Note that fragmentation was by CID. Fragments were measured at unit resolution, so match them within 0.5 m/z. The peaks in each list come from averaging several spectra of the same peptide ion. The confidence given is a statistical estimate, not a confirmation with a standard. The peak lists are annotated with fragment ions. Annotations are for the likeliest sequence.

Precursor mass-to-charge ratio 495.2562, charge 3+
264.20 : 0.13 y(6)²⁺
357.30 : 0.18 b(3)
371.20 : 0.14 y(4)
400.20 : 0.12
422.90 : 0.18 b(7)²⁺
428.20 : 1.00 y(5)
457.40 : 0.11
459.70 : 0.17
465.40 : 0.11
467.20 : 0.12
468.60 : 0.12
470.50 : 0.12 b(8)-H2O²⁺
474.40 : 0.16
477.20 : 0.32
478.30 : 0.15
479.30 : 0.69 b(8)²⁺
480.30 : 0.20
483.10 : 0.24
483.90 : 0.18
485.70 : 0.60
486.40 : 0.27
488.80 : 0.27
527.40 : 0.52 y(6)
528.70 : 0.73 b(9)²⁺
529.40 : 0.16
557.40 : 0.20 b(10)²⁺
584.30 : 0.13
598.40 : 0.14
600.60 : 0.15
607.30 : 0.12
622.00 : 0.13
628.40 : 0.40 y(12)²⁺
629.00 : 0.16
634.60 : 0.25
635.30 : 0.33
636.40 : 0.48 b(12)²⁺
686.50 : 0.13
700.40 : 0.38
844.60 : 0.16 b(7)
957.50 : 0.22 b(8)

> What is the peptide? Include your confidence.
DLKPENFLVGASGH
Reliability: 99%

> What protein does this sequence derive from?
Serine/threonine-protein kinase sid2 (sid2, Q09898), residues 331 to 344.

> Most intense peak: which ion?
The signal at m/z 428.20 is annotated y(5): the last 5 residues (GASGH), charge 1+.